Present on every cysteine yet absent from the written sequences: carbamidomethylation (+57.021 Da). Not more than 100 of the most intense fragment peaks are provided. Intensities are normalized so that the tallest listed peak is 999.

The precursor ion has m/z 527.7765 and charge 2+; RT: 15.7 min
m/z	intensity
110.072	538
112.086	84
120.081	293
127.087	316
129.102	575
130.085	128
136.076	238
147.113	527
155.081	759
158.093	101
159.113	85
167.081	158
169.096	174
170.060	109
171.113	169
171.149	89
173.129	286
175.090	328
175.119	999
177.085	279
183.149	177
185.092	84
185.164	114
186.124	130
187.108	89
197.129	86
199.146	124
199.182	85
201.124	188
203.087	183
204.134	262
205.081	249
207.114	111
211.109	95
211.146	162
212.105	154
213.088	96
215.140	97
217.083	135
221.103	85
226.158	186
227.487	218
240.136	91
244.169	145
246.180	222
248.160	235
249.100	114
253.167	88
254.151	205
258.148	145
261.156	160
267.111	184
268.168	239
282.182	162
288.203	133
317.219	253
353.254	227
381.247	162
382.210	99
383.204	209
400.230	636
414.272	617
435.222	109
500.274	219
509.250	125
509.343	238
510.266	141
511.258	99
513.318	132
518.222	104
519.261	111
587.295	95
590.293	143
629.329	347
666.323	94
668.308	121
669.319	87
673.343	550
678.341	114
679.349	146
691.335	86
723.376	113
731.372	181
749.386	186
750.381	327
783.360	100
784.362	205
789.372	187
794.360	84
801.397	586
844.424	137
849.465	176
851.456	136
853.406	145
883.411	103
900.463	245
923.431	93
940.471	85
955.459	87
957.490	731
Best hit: PGVQCIPQR, firm, 99%
Calculated mass: 1053.5389 Da; Precursor mass error: -0.5 ppm; Share of listed intensity explained: 30%; Backbone bonds with an ion: 7 of 8; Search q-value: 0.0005; Protein's organism: Bos taurus
Fragment ions: 175.12: y1+, 155.08: b2+, 957.49: y8+, 400.23: y3+, 801.40: y6+, 673.34: y5+, 127.09: a2+, 900.46: y7+, 383.20: y3-NH3+, 784.36: y6-NH3+, 254.15: b3+, 226.16: a3+, 513.32: y4+, 519.26: parent-NH3++, 158.09: y1-NH3+, 382.21: b4+, 940.47: y8-NH3+, 112.09: imm(R-NH3)

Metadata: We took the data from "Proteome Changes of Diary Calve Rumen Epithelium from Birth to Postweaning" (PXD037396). Taxon: Bos taurus. The study follows how the rumen epithelium of dairy calves changes in protein make-up from birth to after weaning. Male Holstein calves were sampled at day 0, 30, 60 and 90 of age, five per age. Their rumen epithelium was profiled by label-free shotgun proteomics. The sample: strain: Holstein; material: rumen epithelium. The protease used was trypsin. The spectra come from Q Exactive HF, and fragmentation was by HCD.